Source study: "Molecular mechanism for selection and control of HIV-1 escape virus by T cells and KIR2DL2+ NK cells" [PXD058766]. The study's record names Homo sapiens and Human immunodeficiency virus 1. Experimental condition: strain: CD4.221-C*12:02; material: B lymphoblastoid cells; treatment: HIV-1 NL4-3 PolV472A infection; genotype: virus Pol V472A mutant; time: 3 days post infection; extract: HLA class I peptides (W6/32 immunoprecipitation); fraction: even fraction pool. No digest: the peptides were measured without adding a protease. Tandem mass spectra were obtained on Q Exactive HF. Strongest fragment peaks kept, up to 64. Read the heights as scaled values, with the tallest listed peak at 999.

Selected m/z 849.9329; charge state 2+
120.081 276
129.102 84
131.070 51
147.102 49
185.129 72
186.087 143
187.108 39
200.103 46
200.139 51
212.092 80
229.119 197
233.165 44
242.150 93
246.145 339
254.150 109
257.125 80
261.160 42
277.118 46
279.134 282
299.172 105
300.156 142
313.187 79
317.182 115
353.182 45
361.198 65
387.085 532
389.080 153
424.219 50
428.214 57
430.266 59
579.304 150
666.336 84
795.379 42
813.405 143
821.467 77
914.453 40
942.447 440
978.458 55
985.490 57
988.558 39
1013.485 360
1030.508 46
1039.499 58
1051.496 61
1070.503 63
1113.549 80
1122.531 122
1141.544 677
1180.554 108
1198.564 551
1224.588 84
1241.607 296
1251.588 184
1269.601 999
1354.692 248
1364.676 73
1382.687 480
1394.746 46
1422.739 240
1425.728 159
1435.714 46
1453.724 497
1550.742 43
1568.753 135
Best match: FGRFASFEAQGALANI
Estimated probability: 0.99
Mods: none
Theoretical neutral mass: 1697.8526 Da
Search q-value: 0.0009
Taxon: Homo sapiens
Neutral mass: 1697.851 Da
Matched peaks: 246.15 (y2), 317.18 (y3), 430.27 (y4), 361.20 (b3), 579.30 (b5), 666.34 (b6), 813.41 (b7), 942.45 (b8), 1013.49 (b9), 1141.54 (b10), 1198.56 (b11), 1269.60 (b12), 1382.69 (b13), 1453.72 (b14), 229.12 (y2-NH3), 299.17 (y3-H2O), 300.16 (y3-NH3), 1180.55 (b11-H2O), 1251.59 (b12-H2O), 1364.68 (b13-H2O), 1435.71 (b14-H2O), 1550.74 (b15-NH3), 914.45 (a8), 985.49 (a9), 1113.55 (a10), 1241.61 (a12), 1354.69 (a13), 1425.73 (a14), 185.13 (int AL), 186.09 (int QG), 200.10 (int AQ), 242.15 (int GAL), 257.13 (int AQG), 277.12 (int FE), 313.19 (int GALA), 120.08 (imm(F))